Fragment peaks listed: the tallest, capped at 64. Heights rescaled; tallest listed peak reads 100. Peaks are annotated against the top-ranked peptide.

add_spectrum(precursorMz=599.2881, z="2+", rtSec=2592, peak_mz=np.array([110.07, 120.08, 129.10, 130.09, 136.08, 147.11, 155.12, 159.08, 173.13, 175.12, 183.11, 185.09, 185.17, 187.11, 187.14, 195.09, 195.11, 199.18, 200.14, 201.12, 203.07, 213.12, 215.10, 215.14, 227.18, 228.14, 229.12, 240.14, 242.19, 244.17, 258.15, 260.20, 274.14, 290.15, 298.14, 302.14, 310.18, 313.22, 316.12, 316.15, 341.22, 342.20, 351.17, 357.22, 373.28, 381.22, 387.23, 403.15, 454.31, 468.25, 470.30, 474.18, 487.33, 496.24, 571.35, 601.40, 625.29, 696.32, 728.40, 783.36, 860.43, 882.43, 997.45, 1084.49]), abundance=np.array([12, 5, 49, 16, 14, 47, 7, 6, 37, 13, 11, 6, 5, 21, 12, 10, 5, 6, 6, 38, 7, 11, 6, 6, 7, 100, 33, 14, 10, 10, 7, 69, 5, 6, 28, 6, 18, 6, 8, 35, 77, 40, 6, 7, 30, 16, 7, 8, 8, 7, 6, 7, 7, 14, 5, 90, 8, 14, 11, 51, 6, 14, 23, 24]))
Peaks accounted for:
y1 147.11
y2 310.18
y3 381.22
y4 496.24
y5 625.29
y6 696.32
y7 783.36
y8 882.43
y9 997.45
y10 1084.49
b2 201.12
b3 316.15
y1-H2O 129.10
y1-NH3 130.09
b2-H2O 183.11
b3-H2O 298.14
a2 173.13
VSA-H2O internal 240.14
VSA internal 258.15
SDV internal 302.14
AED internal 316.12
SAED internal 403.15
imm(Y) 136.08
Peptide matches:
1. LSDVSAEDAYK, probability 0.99
Mods: none; Elemental formula: C51H80N12O21; Theoretical neutral mass: 1196.5561 Da; From protein: Lanosterol 14-alpha demethylase (ERG11, P10613); Position in protein: 109-119

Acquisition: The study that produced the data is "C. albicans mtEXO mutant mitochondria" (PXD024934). The analysed material came from Candida albicans. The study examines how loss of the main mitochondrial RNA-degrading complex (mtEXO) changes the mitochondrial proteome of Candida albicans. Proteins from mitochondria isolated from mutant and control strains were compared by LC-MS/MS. Sample details: material: isolated mitochondria; extract: FASP trypsin digest. Enzymatic digestion was performed using trypsin. Acquired on LTQ Orbitrap Elite with HCD.